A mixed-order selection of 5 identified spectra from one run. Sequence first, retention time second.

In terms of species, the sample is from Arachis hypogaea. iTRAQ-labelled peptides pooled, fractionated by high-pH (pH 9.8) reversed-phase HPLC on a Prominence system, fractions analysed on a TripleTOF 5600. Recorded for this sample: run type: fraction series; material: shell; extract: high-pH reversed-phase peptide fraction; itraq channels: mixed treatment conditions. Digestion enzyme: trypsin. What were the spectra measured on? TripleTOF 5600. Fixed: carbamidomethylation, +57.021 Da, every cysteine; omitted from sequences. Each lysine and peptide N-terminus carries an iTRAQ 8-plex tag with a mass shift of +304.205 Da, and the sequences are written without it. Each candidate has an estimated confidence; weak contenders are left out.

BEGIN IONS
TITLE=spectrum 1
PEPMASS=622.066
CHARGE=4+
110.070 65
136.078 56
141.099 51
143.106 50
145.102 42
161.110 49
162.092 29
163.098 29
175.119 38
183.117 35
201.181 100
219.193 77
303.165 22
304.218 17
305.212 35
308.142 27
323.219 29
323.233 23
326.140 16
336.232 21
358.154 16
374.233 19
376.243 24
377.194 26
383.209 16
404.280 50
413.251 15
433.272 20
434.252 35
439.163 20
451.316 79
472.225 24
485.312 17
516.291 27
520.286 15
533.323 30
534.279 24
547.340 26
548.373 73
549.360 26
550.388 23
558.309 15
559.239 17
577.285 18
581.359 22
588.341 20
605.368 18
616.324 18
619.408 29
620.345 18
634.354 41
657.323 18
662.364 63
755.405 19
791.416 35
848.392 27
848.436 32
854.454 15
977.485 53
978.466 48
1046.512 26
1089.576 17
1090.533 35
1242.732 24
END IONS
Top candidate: VEEEGELIQDDPAHAPK (high)
What each peak is: 110.070 [immonium H], 305.212 [tag ion], 377.194 [int. PAHA], 404.280 [b1], 451.316 [y1], 520.286 [y7++], 533.323 [b2], 548.373 [y2], 619.408 [y3], 634.354 [a3], 662.364 [b3], 791.416 [b4], 848.436 [b5], 977.485 [b6], 1090.533 [b7]
RT (min): 17.8

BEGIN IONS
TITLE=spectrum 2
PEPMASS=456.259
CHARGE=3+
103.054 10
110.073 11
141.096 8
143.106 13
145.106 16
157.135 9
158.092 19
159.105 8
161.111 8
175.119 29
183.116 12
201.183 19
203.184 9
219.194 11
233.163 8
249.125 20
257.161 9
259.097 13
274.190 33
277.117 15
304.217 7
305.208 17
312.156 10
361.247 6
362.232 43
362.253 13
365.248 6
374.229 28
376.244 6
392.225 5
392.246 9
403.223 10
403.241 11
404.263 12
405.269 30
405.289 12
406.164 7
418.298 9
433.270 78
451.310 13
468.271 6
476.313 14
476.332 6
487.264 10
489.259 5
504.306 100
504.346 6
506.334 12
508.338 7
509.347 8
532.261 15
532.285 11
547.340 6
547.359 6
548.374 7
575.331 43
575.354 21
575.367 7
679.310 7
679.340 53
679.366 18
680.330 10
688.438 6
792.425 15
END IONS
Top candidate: GAAAIFEEVR (high)
What each peak is: 158.092 [y1-NH3], 175.119 [y1], 249.125 [int. FE-CO], 257.161 [y2-NH3], 274.190 [y2], 277.117 [int. FE], 305.208 [tag ion], 362.232 [b1], 403.223 [y3], 405.269 [a2], 406.164 [int. FEE], 433.270 [b2], 476.313 [a3], 504.306 [b3], 532.261 [y4], 575.354 [b4], 679.340 [y5], 688.438 [b5], 792.425 [y6]
RT (min): 27.8

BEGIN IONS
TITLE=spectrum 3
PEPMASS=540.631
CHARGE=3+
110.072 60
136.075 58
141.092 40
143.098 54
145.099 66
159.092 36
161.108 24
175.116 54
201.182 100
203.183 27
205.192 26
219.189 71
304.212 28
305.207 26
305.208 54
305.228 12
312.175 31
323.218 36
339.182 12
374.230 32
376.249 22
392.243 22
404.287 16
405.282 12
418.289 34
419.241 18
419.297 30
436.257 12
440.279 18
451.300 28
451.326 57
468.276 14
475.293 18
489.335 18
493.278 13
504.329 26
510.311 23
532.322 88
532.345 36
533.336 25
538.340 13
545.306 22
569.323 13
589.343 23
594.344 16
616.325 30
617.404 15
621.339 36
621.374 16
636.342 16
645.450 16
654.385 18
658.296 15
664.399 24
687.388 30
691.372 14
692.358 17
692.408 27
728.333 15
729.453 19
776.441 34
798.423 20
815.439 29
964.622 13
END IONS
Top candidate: STQALQAAEAGIR (high)
What each peak is: 175.116 [y1], 305.208 [tag ion], 392.243 [b1], 475.293 [b2-H2O], 493.278 [b2], 545.306 [y5], 616.325 [y6], 621.339 [b3], 664.399 [a4], 687.388 [y7], 692.408 [b4], 798.423 [y8-NH3], 815.439 [y8]
RT (min): 19.7

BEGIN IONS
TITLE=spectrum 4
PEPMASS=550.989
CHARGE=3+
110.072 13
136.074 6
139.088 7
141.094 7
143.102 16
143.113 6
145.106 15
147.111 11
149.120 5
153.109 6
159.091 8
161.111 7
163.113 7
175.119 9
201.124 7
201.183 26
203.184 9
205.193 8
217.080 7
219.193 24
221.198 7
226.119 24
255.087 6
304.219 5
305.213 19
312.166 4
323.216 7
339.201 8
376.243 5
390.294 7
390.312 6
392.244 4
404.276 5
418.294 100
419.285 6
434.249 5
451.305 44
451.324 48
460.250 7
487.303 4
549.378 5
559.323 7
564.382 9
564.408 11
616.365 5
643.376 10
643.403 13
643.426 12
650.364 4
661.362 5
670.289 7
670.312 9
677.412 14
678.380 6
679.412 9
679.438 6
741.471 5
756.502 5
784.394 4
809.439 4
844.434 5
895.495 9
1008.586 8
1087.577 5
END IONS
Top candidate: IPQLSEDIK (high)
What each peak is: 305.213 [tag ion], 339.201 [int. PQL], 390.294 [a1], 418.294 [b1], 451.324 [y1], 564.408 [y2], 643.403 [b3], 670.312 [int. PQLSED], 679.438 [y3], 756.502 [b4], 895.495 [y5], 1008.586 [y6], 1087.577 [b7]
RT (min): 25.1

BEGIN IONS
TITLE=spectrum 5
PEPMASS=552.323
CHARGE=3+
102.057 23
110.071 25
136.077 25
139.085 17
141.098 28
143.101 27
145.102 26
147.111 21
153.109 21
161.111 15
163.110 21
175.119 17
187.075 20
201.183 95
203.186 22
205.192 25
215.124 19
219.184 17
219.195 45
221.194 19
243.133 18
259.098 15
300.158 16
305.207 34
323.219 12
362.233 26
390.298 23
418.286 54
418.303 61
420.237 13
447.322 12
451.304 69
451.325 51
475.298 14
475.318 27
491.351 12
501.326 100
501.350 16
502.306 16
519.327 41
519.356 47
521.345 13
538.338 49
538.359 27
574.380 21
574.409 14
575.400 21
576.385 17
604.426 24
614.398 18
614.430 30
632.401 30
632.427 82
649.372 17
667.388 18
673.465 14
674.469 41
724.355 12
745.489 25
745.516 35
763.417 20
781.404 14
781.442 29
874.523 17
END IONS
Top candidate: ITILEGGESK (fairly high)
What each peak is: 102.057 [immonium E], 300.158 [int. LEG], 390.298 [a1], 418.303 [b1], 451.325 [y1], 491.351 [a2], 501.326 [b2-H2O], 519.356 [b2], 521.345 [y2-NH3], 538.359 [y2], 604.426 [a3], 614.430 [b3-H2O], 632.427 [b3], 649.372 [y3-H2O], 667.388 [y3], 745.516 [b4], 763.417 [y5-H2O], 781.442 [y5], 874.523 [b5]
RT (min): 26.9